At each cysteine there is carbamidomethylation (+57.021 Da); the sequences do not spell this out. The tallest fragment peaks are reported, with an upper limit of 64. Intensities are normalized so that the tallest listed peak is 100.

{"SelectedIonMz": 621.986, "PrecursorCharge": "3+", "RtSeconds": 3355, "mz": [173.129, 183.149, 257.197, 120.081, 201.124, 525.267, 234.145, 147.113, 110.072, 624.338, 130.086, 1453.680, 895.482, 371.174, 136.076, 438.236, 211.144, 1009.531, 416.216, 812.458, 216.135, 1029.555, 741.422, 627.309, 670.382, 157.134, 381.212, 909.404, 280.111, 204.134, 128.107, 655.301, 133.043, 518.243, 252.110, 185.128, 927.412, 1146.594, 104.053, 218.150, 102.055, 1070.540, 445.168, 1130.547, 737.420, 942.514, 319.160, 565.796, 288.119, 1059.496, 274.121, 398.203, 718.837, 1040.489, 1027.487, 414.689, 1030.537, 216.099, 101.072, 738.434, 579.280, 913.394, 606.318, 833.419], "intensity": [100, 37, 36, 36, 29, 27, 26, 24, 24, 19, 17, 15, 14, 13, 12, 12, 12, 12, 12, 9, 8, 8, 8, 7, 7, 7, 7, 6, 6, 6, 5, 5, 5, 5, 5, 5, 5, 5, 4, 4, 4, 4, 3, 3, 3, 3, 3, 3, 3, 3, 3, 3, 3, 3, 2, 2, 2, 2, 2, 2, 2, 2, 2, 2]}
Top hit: SLPICFHNGTIVSGFSK
Probability correct: 0.99
Modifications: only the fixed ones
Matched intensity: 70%
Bond coverage: 12 of 16
Source protein: N-acetylglucosamine-6-phosphate deacetylase (nagA, A0A0B7H168)
Matched peaks: 147.11 y1; 234.15 y2; 381.21 y3; 438.24 y4; 525.27 y5; 624.34 y6; 737.42 y7; 895.48 y9; 1009.53 y10; 1146.59 y11; 1453.68 y13; 201.12 b2; 130.09 y1-NH3; 216.14 y2-H2O; 606.32 y6-H2O; 718.84 y13-NH3²⁺; 173.13 a2; 183.15 LP-CO internal; 211.14 LP internal; 252.11 HN internal; 274.12 IC internal; 371.17 PIC internal; 445.17 CFH internal; 518.24 PICF internal; 655.30 PICFH internal; 110.07 Imm-H; 120.08 Imm-F; 133.04 Imm-C(cam)

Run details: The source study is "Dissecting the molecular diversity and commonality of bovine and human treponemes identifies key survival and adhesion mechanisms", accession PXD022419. Digestion of the proteins employed trypsin. Data acquired on Q Exactive.